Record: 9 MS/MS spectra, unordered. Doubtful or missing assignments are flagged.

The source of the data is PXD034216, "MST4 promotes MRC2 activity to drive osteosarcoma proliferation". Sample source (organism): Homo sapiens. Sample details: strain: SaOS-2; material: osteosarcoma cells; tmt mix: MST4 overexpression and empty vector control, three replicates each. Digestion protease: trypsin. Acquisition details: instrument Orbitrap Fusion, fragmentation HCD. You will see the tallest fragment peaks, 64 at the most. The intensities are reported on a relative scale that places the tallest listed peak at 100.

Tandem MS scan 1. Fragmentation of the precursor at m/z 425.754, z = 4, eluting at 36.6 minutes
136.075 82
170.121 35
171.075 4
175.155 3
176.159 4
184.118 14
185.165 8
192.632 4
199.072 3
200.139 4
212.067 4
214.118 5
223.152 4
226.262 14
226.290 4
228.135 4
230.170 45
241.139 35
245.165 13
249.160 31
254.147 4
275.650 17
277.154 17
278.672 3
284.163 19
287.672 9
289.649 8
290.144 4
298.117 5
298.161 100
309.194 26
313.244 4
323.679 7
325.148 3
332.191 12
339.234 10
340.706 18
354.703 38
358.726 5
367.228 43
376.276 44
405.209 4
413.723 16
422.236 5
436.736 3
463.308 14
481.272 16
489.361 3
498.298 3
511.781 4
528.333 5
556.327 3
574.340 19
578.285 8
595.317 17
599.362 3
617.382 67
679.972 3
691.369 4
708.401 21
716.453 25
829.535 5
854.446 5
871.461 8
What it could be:
* [+229.1629]-HNNLYLVAT[-18.0106]SK[+229.1629] [85%]
* [+229.1629]-HNNLYLVATS[-18.0106]K[+229.1629] [5%]
Same sequence; the site is what is uncertain.
Protein match: AP-1 complex subunit mu-1 (AP1M1, Q9BXS5)
Measured neutral mass: 1698.987 Da
Stretches of unproven order: A8-T9
Ions assigned under the best match: 376.276 is y1; 463.308 is y2; 617.382 is y4; 309.194 is y4^2+; 716.453 is y5; 358.726 is y5^2+; 829.535 is y6; 367.228 is b1; 184.118 is b1^2+; 481.272 is b2; 241.139 is b2^2+; 595.317 is b3; 298.161 is b3^2+; 708.401 is b4; 354.703 is b4^2+; 871.461 is b5; 223.152 is y2-H2O^2+; 528.333 is y3-H2O; 578.285 is b3-NH3; 289.649 is b3-NH3^2+; 691.369 is b4-NH3; 339.234 is a1; 171.075 is T[-18.0106]S internal; 200.139 is NL-CO internal; 228.135 is NL internal; 249.160 is LY-CO internal; 254.147 is VAT[-18.0106] internal; 277.154 is LY internal; 136.075 is immonium Y; 230.170 is intact tag

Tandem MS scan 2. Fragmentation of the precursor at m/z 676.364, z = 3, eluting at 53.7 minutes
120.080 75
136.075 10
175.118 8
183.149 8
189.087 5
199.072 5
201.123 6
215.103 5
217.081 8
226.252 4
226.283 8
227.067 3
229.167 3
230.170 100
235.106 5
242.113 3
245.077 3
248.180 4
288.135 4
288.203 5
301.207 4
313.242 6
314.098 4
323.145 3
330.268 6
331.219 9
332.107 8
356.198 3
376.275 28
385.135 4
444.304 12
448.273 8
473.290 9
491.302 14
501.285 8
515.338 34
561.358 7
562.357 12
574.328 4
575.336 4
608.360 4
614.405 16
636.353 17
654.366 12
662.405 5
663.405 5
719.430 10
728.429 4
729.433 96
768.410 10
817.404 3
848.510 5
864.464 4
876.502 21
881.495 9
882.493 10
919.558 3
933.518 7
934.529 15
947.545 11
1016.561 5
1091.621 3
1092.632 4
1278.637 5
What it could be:
* [+229.1629]-TIAVDFAS[-18.0106]EDIYDK[+229.1629] [30%]
* [+229.1629]-TIAVDFASED[-18.0106]IYDK[+229.1629] [25%]
* [+229.1629]-TIAVDFASEDIYD[-18.0106]K[+229.1629] [20%]
* [+229.1629]-TIAVDFASE[-18.0106]DIYDK[+229.1629] [5%]
* something unlisted [20%]
Same sequence; the site is what is uncertain.
Measured neutral mass: 2026.070 Da
Ions assigned under the best match: 376.275 is y1; 491.302 is y2; 654.366 is y3; 331.219 is b1; 444.304 is b2; 515.338 is b3; 614.405 is b4; 729.433 is b5; 876.502 is b6; 947.545 is b7; 1016.561 is b8; 473.290 is y2-H2O; 636.353 is y3-H2O; 864.464 is y5-H2O; 848.510 is a6; 199.072 is S[-18.0106]E internal; 215.103 is VD internal; 217.081 is ED-CO internal; 227.067 is ED-H2O internal; 245.077 is ED internal; 288.135 is FAS[-18.0106] internal; 314.098 is S[-18.0106]ED internal; 385.135 is AS[-18.0106]ED internal; 120.080 is immonium F; 136.075 is immonium Y; 230.170 is intact tag

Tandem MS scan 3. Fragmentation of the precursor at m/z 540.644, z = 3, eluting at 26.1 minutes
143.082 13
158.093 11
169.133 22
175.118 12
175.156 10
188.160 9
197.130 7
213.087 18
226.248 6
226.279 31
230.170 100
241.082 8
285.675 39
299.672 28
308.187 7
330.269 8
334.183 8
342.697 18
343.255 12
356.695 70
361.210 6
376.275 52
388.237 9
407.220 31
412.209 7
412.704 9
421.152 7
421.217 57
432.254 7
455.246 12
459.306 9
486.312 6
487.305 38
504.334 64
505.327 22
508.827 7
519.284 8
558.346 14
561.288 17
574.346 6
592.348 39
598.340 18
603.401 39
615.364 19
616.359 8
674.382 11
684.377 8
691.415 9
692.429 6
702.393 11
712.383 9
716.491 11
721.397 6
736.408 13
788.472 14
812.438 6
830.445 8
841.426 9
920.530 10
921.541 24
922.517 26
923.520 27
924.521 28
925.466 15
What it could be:
* [+229.1629]-TGVAGSQPVSEK[+229.1629] with an M+2 precursor [99%]
Protein match: Vesicle transport protein USE1 (USE1, Q9NZ43)
Measured neutral mass: 1618.910 Da (M+2 peak)
Stretches of unproven order: T1-G2, S10-E11
Ions assigned: 376.275 is y1; 592.348 is y3; 691.415 is y4; 788.472 is y5; 388.237 is b2; 487.305 is b3; 558.346 is b4; 615.364 is b5; 702.393 is b6; 830.445 is b7; 574.346 is y3-H2O; 674.382 is y4-NH3; 684.377 is b6-H2O; 812.438 is b7-H2O; 459.306 is a3; 230.170 is intact tag

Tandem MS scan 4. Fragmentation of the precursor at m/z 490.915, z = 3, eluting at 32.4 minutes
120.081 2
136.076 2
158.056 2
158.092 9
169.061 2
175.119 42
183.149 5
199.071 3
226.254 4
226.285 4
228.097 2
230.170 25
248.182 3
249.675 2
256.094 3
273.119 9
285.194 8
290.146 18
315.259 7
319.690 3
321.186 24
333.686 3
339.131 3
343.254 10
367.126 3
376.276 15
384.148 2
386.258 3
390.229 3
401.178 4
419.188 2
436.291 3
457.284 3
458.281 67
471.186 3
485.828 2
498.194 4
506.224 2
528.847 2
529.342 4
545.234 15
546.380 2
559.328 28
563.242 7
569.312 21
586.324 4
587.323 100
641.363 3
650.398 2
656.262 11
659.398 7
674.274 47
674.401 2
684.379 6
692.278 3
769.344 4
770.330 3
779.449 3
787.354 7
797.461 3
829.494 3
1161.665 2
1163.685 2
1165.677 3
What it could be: unassigned
Measured neutral mass: 1469.723 Da

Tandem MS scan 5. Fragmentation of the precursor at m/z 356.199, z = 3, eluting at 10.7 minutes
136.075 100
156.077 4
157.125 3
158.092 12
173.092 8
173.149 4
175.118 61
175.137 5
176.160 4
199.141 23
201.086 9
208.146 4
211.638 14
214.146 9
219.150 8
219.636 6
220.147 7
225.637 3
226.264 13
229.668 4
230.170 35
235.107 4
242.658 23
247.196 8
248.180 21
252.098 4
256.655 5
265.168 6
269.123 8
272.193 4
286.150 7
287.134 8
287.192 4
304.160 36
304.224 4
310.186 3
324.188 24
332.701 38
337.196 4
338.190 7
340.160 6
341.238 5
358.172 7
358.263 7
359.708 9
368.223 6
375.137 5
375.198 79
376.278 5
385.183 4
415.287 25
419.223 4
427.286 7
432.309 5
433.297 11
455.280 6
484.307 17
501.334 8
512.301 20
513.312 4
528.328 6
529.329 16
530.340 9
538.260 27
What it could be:
* [+229.1629]-KGNYAER [30%]
* K[+229.1629]GNYAER [30%]
* something unlisted [40%]
Same sequence; the site is what is uncertain.
Measured neutral mass: 1065.575 Da
Ions assigned under the best match: 175.118 is y1; 304.160 is y2; 375.198 is y3; 538.260 is y4; 358.263 is b1; 415.287 is b2; 208.146 is b2^2+; 529.329 is b3; 265.168 is b3^2+; 158.092 is y1-NH3; 286.150 is y2-H2O; 287.134 is y2-NH3; 358.172 is y3-NH3; 199.141 is b2-H2O^2+; 512.301 is b3-NH3; 256.655 is b3-NH3^2+; 338.190 is b4-NH3^2+; 501.334 is a3; 173.092 is AE-CO internal; 201.086 is AE internal; 235.107 is YA internal; 136.075 is immonium Y; 230.170 is intact tag

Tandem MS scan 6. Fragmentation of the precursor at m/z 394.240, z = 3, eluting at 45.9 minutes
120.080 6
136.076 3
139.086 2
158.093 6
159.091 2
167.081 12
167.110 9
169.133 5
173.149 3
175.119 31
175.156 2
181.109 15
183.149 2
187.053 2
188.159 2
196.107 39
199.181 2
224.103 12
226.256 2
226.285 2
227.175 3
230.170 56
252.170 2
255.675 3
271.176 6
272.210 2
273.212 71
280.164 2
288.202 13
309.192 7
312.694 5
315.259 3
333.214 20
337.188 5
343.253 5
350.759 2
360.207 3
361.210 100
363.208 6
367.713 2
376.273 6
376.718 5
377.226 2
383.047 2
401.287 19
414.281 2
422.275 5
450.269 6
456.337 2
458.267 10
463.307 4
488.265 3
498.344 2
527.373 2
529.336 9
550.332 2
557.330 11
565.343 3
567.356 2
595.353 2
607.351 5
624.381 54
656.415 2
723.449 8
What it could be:
* [+229.1629]-MPVGS[-18.0106]PLLR [90%]
Protein match: Large ribosomal subunit protein mL66 (MRPS18A, Q9NVS2)
Measured neutral mass: 1179.698 Da
Stretches of unproven order: none
Ions assigned: 175.119 is y1; 288.202 is y2; 401.287 is y3; 498.344 is y4; 567.356 is y5; 624.381 is y6; 312.694 is y6^2+; 723.449 is y7; 361.210 is b1; 458.267 is b2; 557.330 is b3; 158.093 is y1-NH3; 271.176 is y2-NH3; 550.332 is y5-NH3; 607.351 is y6-NH3; 333.214 is a1; 529.336 is a3; 139.086 is S[-18.0106]P-CO internal; 167.081 is S[-18.0106]P internal; 199.181 is LL-CO internal; 224.103 is GS[-18.0106]P internal; 227.175 is LL internal; 280.164 is S[-18.0106]PL internal; 337.188 is GS[-18.0106]PL internal; 230.170 is intact tag

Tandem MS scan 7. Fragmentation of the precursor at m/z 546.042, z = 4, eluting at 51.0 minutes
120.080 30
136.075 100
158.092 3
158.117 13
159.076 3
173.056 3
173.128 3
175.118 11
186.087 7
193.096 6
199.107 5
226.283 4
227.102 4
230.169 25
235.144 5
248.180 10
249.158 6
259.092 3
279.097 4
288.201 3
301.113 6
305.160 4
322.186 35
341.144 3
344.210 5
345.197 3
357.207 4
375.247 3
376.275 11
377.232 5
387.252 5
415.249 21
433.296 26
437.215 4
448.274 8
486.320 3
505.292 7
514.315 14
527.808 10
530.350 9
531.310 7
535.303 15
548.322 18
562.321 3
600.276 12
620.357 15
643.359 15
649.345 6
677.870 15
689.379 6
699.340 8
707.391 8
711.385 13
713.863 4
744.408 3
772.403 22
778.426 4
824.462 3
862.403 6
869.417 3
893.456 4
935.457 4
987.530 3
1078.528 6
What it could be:
* [+229.1629]-FATASADGQIYIYDGK[+229.1629] with an M+3 precursor [98%]
Protein match: WD repeat-containing protein 1 (WDR1, O75083)
Measured neutral mass: 2180.139 Da (M+3 peak)
Stretches of unproven order: F1-A2, T3-A4, G8-Q9
Ions assigned: 376.275 is y1; 433.296 is y2; 548.322 is y3; 711.385 is y4; 824.462 is y5; 987.530 is y6; 448.274 is b2; 620.357 is b4; 707.391 is b5; 778.426 is b6; 893.456 is b7; 1078.528 is b9; 531.310 is b3-H2O; 689.379 is b5-H2O; 158.092 is GQ-CO internal; 159.076 is AS internal; 173.056 is DG internal; 186.087 is GQ internal; 279.097 is YD internal; 301.113 is DGQ internal; 120.080 is immonium F; 136.075 is immonium Y; 230.169 is intact tag

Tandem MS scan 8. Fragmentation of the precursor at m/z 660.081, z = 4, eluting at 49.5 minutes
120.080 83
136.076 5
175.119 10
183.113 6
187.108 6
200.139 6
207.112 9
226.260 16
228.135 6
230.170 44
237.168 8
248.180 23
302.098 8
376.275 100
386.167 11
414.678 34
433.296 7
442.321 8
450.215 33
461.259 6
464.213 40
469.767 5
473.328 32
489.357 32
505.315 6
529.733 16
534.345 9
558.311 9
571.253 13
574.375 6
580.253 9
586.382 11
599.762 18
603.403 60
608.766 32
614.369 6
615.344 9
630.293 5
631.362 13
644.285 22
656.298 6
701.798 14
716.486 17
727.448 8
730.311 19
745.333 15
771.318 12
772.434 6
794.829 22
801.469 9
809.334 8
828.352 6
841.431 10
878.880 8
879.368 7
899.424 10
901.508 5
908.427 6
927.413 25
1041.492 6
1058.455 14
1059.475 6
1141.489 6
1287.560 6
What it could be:
* [+229.1629]-C[+57.0215]EHDGVMTGAN[+0.9840]GEVSFINIK[+229.1629] [99%]
Protein match: Eukaryotic translation initiation factor 3 subunit D (EIF3D, O15371)
Measured neutral mass: 2636.295 Da
Stretches of unproven order: C1-H3, V14-F16
Ions assigned: 376.275 is y1; 489.357 is y2; 603.403 is y3; 716.486 is y4; 656.298 is b3; 771.318 is b4; 386.167 is b4^2+; 828.352 is b5; 414.678 is b5^2+; 927.413 is b6; 464.213 is b6^2+; 1058.455 is b7; 529.733 is b7^2+; 580.253 is b8^2+; 608.766 is b9^2+; 1287.560 is b10; 644.285 is b10^2+; 701.798 is b11^2+; 730.311 is b12^2+; 794.829 is b13^2+; 586.382 is y3-NH3; 1141.489 is b8-H2O; 571.253 is b8-H2O^2+; 599.762 is b9-H2O^2+; 878.880 is b15-H2O^2+; 879.368 is b15-NH3^2+; 899.424 is a6; 187.108 is VS internal; 200.139 is IN-CO internal; 228.135 is IN internal; 302.098 is N[+0.9840]GE internal; 120.080 is immonium F; 230.170 is intact tag

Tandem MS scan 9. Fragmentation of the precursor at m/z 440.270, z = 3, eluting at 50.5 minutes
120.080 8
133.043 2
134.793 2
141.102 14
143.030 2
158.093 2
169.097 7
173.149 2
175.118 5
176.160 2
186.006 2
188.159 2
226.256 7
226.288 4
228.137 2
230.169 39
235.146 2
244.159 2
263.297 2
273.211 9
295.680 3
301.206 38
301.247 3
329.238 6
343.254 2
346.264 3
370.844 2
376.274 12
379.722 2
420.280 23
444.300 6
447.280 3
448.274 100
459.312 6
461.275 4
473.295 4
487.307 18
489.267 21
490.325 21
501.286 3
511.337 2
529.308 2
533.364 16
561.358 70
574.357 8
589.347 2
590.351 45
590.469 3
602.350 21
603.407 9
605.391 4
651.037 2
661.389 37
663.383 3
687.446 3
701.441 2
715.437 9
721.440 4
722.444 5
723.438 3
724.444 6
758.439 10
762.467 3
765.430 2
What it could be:
* [+229.1629]-AFLPAMT[-18.0106]K[+229.1629] [90%]
Protein match: Estradiol 17-beta-dehydrogenase 11 (HSD17B11, Q8NBQ5)
Measured neutral mass: 1317.788 Da
Stretches of unproven order: none
Ions assigned: 376.274 is y1; 459.312 is y2; 590.351 is y3; 295.680 is y3^2+; 661.389 is y4; 758.439 is y5; 379.722 is y5^2+; 301.206 is b1; 448.274 is b2; 561.358 is b3; 501.286 is y7-NH3^2+; 273.211 is a1; 420.280 is a2; 533.364 is a3; 141.102 is PA-CO internal; 169.097 is PA internal; 120.080 is immonium F; 230.169 is intact tag